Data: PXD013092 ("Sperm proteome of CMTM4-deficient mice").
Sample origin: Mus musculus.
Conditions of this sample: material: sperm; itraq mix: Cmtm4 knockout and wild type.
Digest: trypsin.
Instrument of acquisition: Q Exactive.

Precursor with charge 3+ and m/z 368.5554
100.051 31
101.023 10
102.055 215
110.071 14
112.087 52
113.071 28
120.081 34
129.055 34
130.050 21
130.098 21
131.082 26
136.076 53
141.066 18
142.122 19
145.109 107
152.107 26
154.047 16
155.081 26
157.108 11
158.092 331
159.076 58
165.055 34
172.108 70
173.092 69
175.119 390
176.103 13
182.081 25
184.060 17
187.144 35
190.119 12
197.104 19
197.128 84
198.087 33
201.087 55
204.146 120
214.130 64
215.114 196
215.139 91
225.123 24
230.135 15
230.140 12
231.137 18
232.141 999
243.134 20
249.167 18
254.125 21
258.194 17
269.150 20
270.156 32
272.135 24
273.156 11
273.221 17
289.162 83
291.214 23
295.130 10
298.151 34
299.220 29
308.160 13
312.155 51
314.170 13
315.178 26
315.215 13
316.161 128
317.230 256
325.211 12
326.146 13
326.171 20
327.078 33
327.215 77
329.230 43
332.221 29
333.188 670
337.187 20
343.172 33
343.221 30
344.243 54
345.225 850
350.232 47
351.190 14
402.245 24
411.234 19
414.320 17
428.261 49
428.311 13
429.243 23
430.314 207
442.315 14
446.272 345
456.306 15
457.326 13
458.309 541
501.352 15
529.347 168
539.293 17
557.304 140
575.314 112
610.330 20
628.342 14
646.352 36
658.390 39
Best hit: [iTRAQ4plex]-SILAELTGR
Match confidence: 99%
Precursor mass error: -2.2 ppm; Share of listed intensity explained: 81%; Bond coverage: 7 of 8; From protein: Pyruvate dehydrogenase E1 component subunit alpha, testis-specific form, mitochondrial (Pdha2, P35487); Taxon: Mus musculus; Observed mass: 1102.644 Da; Order not fixed by the main ion series: T7-G8
What each peak is: y1 at 175.119, y3 at 333.188, y4 at 446.272, y5 at 575.314, y6 at 646.352, b1 at 232.141, b2 at 345.225, b3 at 458.309, b4 at 529.347, b5 at 658.390, y1-H2O at 157.108, y1-NH3 at 158.092, y2-H2O at 214.130, y2-NH3 at 215.114, y3-H2O at 315.178, y3-NH3 at 316.161, y4-H2O at 428.261, y4-NH3 at 429.243, y5-H2O at 557.304, y6-H2O at 628.342, b2-H2O at 327.215, a1 at 204.146, a2 at 317.230, a3 at 430.314, a4 at 501.352, int TG-CO at 131.082, int TG-H2O at 141.066, int TG at 159.076, int AE-CO at 173.092, int LT-CO at 187.144, int LT-H2O at 197.128, int AE at 201.087, int LT at 215.139, int EL-H2O at 225.123, int EL at 243.134, int LAE at 314.170, E immonium at 102.055, R-NH3 immonium at 112.087, whole tag at 145.109